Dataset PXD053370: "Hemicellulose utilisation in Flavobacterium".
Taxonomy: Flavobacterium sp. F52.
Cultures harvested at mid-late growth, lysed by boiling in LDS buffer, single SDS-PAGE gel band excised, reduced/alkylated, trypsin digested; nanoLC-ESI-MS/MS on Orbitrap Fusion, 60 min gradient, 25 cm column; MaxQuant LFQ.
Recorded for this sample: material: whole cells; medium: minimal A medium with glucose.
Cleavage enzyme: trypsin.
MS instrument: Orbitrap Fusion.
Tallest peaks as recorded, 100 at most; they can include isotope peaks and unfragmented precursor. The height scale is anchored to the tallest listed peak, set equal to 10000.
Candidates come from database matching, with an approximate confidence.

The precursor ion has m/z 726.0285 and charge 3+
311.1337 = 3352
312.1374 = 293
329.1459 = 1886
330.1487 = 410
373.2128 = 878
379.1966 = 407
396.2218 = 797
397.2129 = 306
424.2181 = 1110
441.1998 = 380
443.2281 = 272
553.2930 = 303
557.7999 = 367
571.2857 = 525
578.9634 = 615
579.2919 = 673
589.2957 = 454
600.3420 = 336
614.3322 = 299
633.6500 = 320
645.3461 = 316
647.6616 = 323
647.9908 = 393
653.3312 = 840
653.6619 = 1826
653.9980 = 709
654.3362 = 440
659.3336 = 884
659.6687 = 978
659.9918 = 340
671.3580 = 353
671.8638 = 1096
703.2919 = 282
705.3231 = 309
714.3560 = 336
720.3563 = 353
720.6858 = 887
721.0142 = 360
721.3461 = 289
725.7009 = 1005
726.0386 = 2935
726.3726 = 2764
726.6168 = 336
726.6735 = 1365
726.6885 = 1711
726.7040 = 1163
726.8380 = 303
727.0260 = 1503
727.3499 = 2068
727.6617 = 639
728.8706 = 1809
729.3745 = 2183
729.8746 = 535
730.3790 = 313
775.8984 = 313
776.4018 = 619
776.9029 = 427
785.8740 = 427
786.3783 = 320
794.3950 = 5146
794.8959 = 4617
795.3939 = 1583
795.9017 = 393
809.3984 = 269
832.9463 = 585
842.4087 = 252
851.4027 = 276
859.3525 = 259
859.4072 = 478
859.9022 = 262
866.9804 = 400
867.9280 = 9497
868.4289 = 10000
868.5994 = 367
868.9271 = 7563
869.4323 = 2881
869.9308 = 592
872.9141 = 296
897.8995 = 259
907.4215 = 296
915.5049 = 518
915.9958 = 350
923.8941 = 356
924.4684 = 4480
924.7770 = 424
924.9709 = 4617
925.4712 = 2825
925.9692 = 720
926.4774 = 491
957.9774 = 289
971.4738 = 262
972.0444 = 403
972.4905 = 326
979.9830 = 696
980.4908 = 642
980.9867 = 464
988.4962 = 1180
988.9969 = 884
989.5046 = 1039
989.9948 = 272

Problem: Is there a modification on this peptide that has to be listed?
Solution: None to report.

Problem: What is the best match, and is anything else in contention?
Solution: EAQIFMDNLTHYLNLPEK
Chance of being right: 0.99

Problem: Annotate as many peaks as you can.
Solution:
- 868.4289: y14++ iso1
- 867.9280: y14++
- 868.9271: y14++ iso2
- 794.3950: y13++
- 794.8959: y13++ iso1
- 924.9709: y15++ iso1
- 924.4684: y15++
- 311.1337: b3-H2O+
- 869.4323: y14++ iso3
- 925.4712: y15++ iso2
- 729.3745: y12++ iso1
- 329.1459: b3+
- 728.8706: y12++
- 795.3939: y13++ iso2
- 988.4962: y16++
- 424.2181: b4-H2O+
- 989.5046: y16++ iso2
- 659.6687: y16+++ iso1
- 720.6858: precursor-NH3+++ iso1
- 659.3336: y16+++
- 988.9969: y16++ iso1
- 373.2128: y3+
- 925.9692: y15++ iso3
- 979.9830: y16-NH3++
- 980.4908: y16-NH3++ iso1
- 729.8746: y12++ iso2
- 571.2857: b5-H2O+
- 859.4072: y14-NH3++
- 980.9867: y16-NH3++ iso2
- 589.2957: b5+
- 785.8740: y13-NH3++
- 330.1487: b3+ iso1
- 795.9017: y13++ iso3
- 557.7999: y9++
- 721.0142: precursor-NH3+++ iso2
- 671.3580: y11++
- 720.3563: precursor-NH3+++
- 600.3420: y5+
- 786.3783: y13-NH3++ iso1
- 730.3790: y12++ iso3
- 614.3322: y10++
- 312.1374: b3-H2O+ iso1
- 721.3461: precursor-NH3+++ iso3
- 859.9022: y14-NH3++ iso1